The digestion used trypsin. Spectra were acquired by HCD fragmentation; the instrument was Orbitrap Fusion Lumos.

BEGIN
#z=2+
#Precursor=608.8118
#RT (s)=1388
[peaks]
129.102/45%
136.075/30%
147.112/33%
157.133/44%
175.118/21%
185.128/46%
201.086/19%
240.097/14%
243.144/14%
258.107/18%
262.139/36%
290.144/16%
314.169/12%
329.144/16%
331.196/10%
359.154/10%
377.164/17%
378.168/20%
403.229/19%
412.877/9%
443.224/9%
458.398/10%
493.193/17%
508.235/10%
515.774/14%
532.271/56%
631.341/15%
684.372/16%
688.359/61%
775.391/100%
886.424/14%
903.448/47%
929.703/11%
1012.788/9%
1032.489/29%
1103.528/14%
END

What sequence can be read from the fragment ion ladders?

The uncharged mass of the precursor at m/z 608.8118 (2+) is 1215.609 Da.

y series, read from the C-terminus, starting from water plus a proton (19.018):
y1 175.118: +156.100 = R
y2 290.144: +115.026 = D
y3 403.229: +113.085 = L/I
y4 532.271: +129.042 = E
y5 631.341: +99.070 = V
y6 688.359: +57.018 = G
y7 775.391: +87.032 = S
y8 903.448: +128.057 = Q
y9 1032.489: +129.041 = E
y10 1103.528: +71.039 = A
From the final y ion to the whole peptide (MH+): 113.09 = L/I

The b-ion series, read from the N-terminus, with a start of 1.007 (one proton):
b2 185.128: +184.121 = possibly A + L/I (order not shown)
b3 314.169: +129.041 = E

The peptide LAEQSGVELDR is the match, with a theoretical mass of 1215.610 Da. Telling L from I takes more than these masses.

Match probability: 0.99
Marked peaks: {"157.133": "a2", "175.118": "y1", "185.128": "b2", "201.086": "int. AE", "240.097": "int. EQ-H2O", "258.107": "int. EQ", "290.144": "y2", "314.169": "b3", "329.144": "int. AEQ", "403.229": "y3", "443.224": "y8-H2O 2+", "508.235": "y9-NH3 2+", "532.271": "y4", "631.341": "y5", "688.359": "y6", "775.391": "y7", "886.424": "y8-NH3", "903.448": "y8", "1032.489": "y9", "1103.528": "y10"}